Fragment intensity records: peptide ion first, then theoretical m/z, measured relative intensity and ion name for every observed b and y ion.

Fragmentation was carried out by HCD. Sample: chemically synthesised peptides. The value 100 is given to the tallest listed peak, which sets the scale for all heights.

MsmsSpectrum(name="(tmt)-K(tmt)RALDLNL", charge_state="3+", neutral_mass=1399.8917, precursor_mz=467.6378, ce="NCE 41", mz=[132.102, 246.145, 294.218, 372.268, 407.787, 464.329, 521.842, 578.384, 635.406, 814.566, 1042.677], intensity=[10, 1, 2, 6, 6, 9, 100, 7, 6, 1, 1], label=["y1", "y2", "b1++", "b2++", "b3++", "b4++", "b5++", "b6++", "b7++", "b3", "b5"])

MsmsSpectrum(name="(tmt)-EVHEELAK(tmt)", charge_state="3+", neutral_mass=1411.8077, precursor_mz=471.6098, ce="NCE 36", mz=[298.174, 359.213, 362.695, 376.276, 427.216, 447.313, 458.281, 483.758, 560.397, 595.340, 689.440, 724.383, 818.482, 853.425], intensity=[88, 39, 77, 57, 72, 95, 100, 4, 53, 39, 33, 8, 14, 4], label=["b3++", "b1", "b4++", "y1", "b5++", "y2", "b2", "b6++", "y3", "b3", "y4", "b4", "y5", "b5"])

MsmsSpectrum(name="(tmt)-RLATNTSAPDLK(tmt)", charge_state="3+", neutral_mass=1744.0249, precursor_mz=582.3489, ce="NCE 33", mz=[351.223, 376.276, 386.742, 393.245, 443.769, 487.285, 489.360, 522.804, 571.330, 604.387, 628.843, 685.385, 701.440, 772.477, 785.483, 859.509, 886.531, 960.556, 973.563, 1044.600, 1256.680], intensity=[90, 24, 10, 6, 16, 73, 49, 100, 4, 29, 34, 3, 94, 12, 4, 7, 3, 1, 6, 19, 1], label=["y4++", "y1", "y5++", "b5++", "b6++", "b7++", "y2", "b8++", "b9++", "y3", "b10++", "b11++", "y4", "y5", "b5", "y6", "b6", "y7", "b7", "b8", "b10"])

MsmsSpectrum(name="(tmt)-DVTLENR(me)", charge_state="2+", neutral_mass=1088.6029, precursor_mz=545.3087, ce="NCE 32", mz=[189.135, 303.178, 545.304, 658.397, 787.440], intensity=[2, 4, 100, 1, 3], label=["y1", "y2", "y4", "b4", "b5"])

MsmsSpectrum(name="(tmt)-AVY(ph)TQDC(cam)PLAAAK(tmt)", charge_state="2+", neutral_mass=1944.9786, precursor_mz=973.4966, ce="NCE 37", mz=[301.207, 376.276, 400.276, 447.313, 518.350, 589.387, 643.305, 702.471, 744.353, 799.524, 872.412, 959.555, 987.439, 1074.582, 1147.469, 1202.640, 1244.522, 1303.688, 1357.606, 1428.643, 1499.680, 1546.717, 1645.786], intensity=[100, 83, 72, 64, 60, 51, 34, 6, 13, 47, 12, 33, 41, 11, 16, 4, 2, 6, 7, 5, 3, 3, 2], label=["b1", "y1", "b2", "y2", "y3", "y4", "b3", "y5", "b4", "y6", "b5", "y7", "b6", "y8", "b7", "y9", "b8", "y10", "b9", "b10", "b11", "y11", "y12"])

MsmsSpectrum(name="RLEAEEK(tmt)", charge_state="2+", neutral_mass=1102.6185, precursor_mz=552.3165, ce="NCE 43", mz=[270.192, 376.276, 399.235, 470.272, 505.318, 599.315, 634.361, 705.398, 728.357, 834.441], intensity=[25, 100, 75, 10, 67, 57, 39, 76, 53, 54], label=["b2", "y1", "b3", "b4", "y2", "b5", "y3", "y4", "b6", "y5"])

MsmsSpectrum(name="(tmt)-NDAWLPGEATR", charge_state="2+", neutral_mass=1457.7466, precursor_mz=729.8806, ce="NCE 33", mz=[175.119, 276.167, 344.213, 347.204, 459.240, 476.246, 530.277, 533.268, 630.321, 716.357, 743.405, 829.441, 929.484, 983.515, 1000.521, 1112.557, 1115.548, 1183.594, 1284.642], intensity=[43, 4, 24, 41, 100, 3, 42, 4, 65, 77, 21, 82, 17, 3, 55, 10, 11, 3, 6], label=["y1", "y2", "b1", "y3", "b2", "y4", "b3", "y5", "y6", "b4", "y7", "b5", "y8", "b7", "y9", "b8", "y10", "b9", "b10"])

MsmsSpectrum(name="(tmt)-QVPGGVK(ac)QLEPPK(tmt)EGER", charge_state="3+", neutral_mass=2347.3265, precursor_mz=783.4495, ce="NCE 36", mz=[175.119, 358.229, 361.183, 457.297, 469.287, 521.298, 668.393, 751.432, 767.461, 791.444, 937.567, 944.536, 946.526, 996.060, 1041.589, 1065.625, 1170.632, 1283.716, 1307.752, 1411.774, 1581.880], intensity=[19, 86, 15, 82, 9, 100, 26, 8, 35, 11, 16, 10, 46, 10, 93, 9, 19, 13, 10, 9, 7], label=["y1", "b1", "y3", "b2", "b7++", "y7++", "b5", "b12++", "b6", "y11++", "b7", "y6", "y15++", "y16++", "y7", "b8", "y8", "y9", "b10", "y10", "y11"])

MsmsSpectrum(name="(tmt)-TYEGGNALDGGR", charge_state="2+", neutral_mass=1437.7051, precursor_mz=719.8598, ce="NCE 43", mz=[175.119, 232.140, 289.162, 331.218, 404.189, 494.281, 588.310, 623.324, 680.345, 702.353, 737.367, 816.396, 851.410, 922.447, 945.438, 1108.502, 1150.558], intensity=[24, 3, 100, 22, 5, 11, 4, 10, 4, 2, 9, 11, 19, 9, 3, 4, 4], label=["y1", "y2", "y3", "b1", "y4", "b2", "y6", "b3", "b4", "y7", "b5", "y9", "b6", "b7", "y10", "y11", "b9"])

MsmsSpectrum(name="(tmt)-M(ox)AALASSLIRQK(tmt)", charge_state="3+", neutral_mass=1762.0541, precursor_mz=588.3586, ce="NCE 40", mz=[330.721, 376.276, 377.206, 387.263, 443.805, 448.243, 487.321, 504.334, 519.280, 530.837, 566.356, 622.898, 632.364, 658.417, 660.435, 693.935, 703.401, 877.465, 886.604, 973.636, 1060.668, 1131.705, 1244.789, 1315.826], intensity=[4, 51, 7, 5, 9, 6, 29, 62, 15, 7, 19, 21, 14, 51, 7, 100, 9, 6, 5, 11, 27, 33, 14, 11], label=["y3++", "y1", "b1", "y4++", "y5++", "b2", "y6++", "y2", "b3", "y7++", "y8++", "y9++", "b4", "y10++", "y3", "y11++", "b5", "b7", "y5", "y6", "y7", "y8", "y9", "y10"])